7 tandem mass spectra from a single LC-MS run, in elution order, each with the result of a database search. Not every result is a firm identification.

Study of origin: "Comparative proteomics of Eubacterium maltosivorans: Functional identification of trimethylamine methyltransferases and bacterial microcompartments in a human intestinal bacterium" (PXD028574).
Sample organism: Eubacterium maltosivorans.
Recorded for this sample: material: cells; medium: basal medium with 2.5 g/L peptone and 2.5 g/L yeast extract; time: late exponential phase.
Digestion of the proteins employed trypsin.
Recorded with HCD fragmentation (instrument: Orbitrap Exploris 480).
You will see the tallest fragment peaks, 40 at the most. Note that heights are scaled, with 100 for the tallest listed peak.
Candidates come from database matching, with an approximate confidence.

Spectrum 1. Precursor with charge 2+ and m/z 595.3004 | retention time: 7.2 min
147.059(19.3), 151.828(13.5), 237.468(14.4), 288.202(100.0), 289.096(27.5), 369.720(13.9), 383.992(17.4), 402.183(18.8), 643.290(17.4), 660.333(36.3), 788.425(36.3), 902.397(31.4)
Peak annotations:
m/z 288.20: y2
m/z 660.33: y5
m/z 788.43: y6
m/z 289.10: b2
m/z 402.18: b3
m/z 902.40: b7
m/z 147.06: a1
Hits:
1. C(+71.04)NLKQEDIR, favoured

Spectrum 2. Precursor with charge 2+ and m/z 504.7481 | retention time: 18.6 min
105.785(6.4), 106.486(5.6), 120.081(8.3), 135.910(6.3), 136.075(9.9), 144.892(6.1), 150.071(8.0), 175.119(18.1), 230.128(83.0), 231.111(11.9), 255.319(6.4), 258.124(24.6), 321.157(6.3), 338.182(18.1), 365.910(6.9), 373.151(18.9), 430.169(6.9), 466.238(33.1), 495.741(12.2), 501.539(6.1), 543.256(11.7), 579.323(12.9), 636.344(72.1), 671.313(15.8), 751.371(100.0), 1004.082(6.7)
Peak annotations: none
Hits: no peptide assigned

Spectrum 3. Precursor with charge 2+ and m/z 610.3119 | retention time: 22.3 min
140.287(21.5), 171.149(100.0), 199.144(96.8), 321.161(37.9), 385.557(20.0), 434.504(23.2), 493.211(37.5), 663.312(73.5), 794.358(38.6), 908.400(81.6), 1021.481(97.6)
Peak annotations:
m/z 321.16: y2
m/z 493.21: y4
m/z 663.31: y6
m/z 794.36: y7
m/z 908.40: y8
m/z 1021.48: y9
m/z 199.14: b2
m/z 171.15: a2
Hits:
1. VVINMGLGDC(+71.04)K, favoured

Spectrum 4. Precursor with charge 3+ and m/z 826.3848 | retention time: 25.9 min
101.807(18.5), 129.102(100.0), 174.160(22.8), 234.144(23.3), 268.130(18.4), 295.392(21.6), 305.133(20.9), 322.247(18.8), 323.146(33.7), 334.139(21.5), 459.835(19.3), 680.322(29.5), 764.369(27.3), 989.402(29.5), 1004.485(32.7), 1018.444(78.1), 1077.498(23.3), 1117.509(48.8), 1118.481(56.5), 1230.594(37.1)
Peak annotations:
m/z 234.14: y2
m/z 1018.44: y8
m/z 1117.51: y9
m/z 1230.59: y10
m/z 1077.50: y18(2+)
m/z 323.15: b3
m/z 989.40: b9
m/z 680.32: b12(2+)
m/z 129.10: y1-H2O
m/z 305.13: b3-H2O
m/z 334.14: int(FDA)
Hits:
1. ANHFDAFADEKLVTYNDYQSK picked at isotope +1, probable
Calculated mass: 2475.1343 Da; Cleavages seen: 6 of 20; Species: Eubacterium maltosivorans

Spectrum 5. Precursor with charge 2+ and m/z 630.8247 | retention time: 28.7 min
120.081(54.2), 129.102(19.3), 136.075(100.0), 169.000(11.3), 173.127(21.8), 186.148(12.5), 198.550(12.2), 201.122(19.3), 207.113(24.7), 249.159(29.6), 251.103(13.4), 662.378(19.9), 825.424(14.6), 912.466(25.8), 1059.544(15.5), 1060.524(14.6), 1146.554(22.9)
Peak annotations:
m/z 662.38: y6
m/z 825.42: y7
m/z 912.47: y8
m/z 1059.54: y9
m/z 1146.55: y10
m/z 201.12: b2
m/z 129.10: y1-H2O
m/z 173.13: a2
m/z 251.10: int(SY)
m/z 120.08: imm F
m/z 136.08: imm Y
Hits:
1. LSFSYSDVLTK picked at isotope +1, probable
Calculated mass: 1258.6445 Da; Cleavages seen: 5 of 10; Species: Eubacterium maltosivorans

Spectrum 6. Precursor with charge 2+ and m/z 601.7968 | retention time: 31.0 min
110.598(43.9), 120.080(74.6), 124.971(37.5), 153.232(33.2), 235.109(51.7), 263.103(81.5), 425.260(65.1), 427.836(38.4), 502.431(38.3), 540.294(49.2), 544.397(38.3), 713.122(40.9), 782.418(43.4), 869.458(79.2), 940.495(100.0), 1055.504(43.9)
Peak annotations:
m/z 425.26: y3
m/z 540.29: y4
m/z 782.42: y6
m/z 869.46: y7
m/z 940.50: y8
m/z 1055.50: y9
m/z 263.10: b2
m/z 235.11: a2
m/z 120.08: imm F
Hits:
1. FDASELDHLR, probable
Calculated mass: 1201.5728 Da; Cleavages seen: 6 of 9; Species: Eubacterium maltosivorans

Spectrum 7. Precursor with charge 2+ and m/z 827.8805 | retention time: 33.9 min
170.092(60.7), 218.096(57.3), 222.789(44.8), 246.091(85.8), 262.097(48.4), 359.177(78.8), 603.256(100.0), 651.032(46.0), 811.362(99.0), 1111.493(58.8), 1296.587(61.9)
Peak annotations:
m/z 603.26: y5
m/z 811.36: y7
m/z 1296.59: y11
m/z 246.09: b2
m/z 359.18: b3
m/z 218.10: a2
Hits:
1. NMIADLWHAPDDEK, probable
Calculated mass: 1653.7457 Da; Cleavages seen: 4 of 13; Species: Eubacterium maltosivorans